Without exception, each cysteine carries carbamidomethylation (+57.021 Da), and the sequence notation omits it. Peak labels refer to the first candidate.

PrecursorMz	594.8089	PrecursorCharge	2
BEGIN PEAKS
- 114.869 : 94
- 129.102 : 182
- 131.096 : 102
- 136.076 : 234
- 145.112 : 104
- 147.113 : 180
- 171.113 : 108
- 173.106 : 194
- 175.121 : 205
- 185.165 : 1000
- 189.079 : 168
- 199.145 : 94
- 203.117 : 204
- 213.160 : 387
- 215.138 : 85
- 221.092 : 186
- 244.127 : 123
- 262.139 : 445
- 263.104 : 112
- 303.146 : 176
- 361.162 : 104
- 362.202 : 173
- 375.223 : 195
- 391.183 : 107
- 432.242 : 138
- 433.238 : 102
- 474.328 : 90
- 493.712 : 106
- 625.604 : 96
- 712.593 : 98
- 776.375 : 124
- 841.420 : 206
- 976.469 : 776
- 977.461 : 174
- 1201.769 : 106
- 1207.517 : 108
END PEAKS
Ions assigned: 185.17 = a2, 213.16 = b2, 129.10 = y1-H2O, 147.11 = y1, 362.20 = y4, 776.38 = y8, 433.24 = y5
What it could be:
  IVAEDVEASAGK: very likely, 90%
PTMs: none | Precursor mass error: -0.1 ppm | Bond coverage: 5 of 11 | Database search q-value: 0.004 | Protein match: Dihydrolipoamide acetyltransferase component of pyruvate dehydrogenase complex (LOC112290852, A0A2K1JML4) | Protein positions: 220-231 | Organism: Physcomitrium patens | Observed mass: 1187.603 Da

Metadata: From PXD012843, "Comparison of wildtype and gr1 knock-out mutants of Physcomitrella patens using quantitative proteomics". organism=Physcomitrium patens. Conditions of this sample: material: protonema; treatment: low light; mixed genotypes: wild type background (plastid roGFP2 sensor line) and gr1 knockout. The enzyme used for digestion was trypsin. Acquisition details: instrument Q Exactive, fragmentation HCD.